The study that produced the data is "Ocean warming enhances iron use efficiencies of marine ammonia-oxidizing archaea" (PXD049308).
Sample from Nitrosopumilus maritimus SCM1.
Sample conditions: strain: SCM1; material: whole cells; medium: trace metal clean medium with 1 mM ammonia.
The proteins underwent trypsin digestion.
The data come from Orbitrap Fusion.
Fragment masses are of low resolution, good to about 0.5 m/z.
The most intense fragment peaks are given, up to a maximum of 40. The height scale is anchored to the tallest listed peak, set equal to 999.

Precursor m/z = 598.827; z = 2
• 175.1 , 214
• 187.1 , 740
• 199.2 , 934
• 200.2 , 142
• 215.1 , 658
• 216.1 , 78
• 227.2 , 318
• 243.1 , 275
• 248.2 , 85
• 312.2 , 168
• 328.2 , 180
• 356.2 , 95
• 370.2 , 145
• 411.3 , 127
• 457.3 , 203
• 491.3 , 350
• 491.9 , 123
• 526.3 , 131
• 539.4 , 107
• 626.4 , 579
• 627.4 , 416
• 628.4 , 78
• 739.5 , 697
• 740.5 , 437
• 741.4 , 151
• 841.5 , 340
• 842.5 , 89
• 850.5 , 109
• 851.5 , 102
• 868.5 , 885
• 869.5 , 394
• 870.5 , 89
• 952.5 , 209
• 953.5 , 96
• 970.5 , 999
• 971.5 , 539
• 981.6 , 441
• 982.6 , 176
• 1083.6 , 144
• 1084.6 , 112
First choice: IIETITDYTK
Probability: 99%
Modifications: none
Molecular formula: C54H89N11O19
Bonds covered: 8 of 9
Protein: Carbamoyl phosphate synthase arginine-specific large chain (Nmar_1085, A9A4K3)
Protein's organism: Nitrosopumilus maritimus
Measured neutral mass: 1195.639 Da
Assigned peaks:
199.2  a2
227.2  b2
248.2  y2
328.2  a3
356.2  b3
411.3  y3
457.3  b4
526.3  y4
627.4  y5
628.4  y5 isotope
740.5  y6
741.4  y6 isotope
841.5  y7
842.5  y7 isotope
952.5  y8-H2O
970.5  y8
971.5  y8 isotope
1083.6  y9
1084.6  y9 isotope